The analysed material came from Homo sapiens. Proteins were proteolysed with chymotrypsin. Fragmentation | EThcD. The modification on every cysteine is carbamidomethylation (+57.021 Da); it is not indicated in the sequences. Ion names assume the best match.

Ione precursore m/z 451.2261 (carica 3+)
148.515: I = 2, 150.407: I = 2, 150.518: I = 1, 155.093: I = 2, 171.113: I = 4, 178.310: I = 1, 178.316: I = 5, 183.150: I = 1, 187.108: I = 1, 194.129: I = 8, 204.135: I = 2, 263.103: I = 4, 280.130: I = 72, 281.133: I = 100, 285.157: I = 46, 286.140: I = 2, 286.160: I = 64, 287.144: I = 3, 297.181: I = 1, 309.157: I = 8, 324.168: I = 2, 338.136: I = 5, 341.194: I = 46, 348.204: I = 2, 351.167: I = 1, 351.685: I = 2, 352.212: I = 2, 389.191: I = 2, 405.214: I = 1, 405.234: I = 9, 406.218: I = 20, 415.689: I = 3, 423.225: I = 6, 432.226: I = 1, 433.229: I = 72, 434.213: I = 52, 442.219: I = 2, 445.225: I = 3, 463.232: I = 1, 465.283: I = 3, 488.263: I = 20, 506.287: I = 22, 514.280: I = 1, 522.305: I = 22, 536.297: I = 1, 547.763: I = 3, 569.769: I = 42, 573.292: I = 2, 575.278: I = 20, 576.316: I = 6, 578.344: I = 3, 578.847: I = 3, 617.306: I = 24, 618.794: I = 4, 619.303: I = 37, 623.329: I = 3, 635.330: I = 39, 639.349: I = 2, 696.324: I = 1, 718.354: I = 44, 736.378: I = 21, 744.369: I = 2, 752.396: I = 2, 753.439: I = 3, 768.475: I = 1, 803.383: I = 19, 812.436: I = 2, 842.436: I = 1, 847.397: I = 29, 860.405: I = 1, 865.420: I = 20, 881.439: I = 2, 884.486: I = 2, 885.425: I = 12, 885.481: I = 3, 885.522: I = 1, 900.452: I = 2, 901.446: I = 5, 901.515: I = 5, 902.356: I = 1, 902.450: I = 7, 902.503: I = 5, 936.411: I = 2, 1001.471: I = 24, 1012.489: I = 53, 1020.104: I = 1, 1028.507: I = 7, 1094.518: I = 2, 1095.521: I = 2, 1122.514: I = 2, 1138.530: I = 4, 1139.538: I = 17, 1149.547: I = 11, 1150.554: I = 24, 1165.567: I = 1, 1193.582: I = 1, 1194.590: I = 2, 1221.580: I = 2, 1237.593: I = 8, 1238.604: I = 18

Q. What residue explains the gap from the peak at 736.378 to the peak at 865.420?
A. That is a gap of 129.042, so it matches glutamate (E) (residue mass 129.043).

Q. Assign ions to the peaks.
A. 465.28: y(4), 522.31: y(5) +G, 752.40: y(7) +TE, 881.44: y(8) +E, 1028.51: y(9) +F, 1165.57: y(10) +H, 389.19: y(10)^3+, 352.21: z(3) +HVL, 506.29: z(5) +GP, 635.33: z(6) +E, 736.38: z(7) +T, 865.42: z(8) +E, 1012.49: z(9) +F, 1149.55: z(10) +H, 575.28: z(10)^2+, 618.79: z(11)^2+ +S, 187.11: b(2) +VS, 324.17: b(3) +H, 351.17: b(6)^2+ +FET, 415.69: b(7)^2+ +E, 204.14: c(2) +VS, 341.19: c(3) +H, 488.26: c(4) +F, 617.31: c(5) +E, 309.16: c(5)^2+, 718.35: c(6) +T, 847.40: c(7) +E, 1001.47: c(9) +GP, 1138.53: c(10) +H, 569.77: c(10)^2+, 1237.59: c(11) +V, 619.30: c(11)^2+, 1150.55: z(10)+1, 445.23: precursor-18^3+

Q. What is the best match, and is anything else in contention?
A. VSHFETEGPHVL
Posterior probability: 99%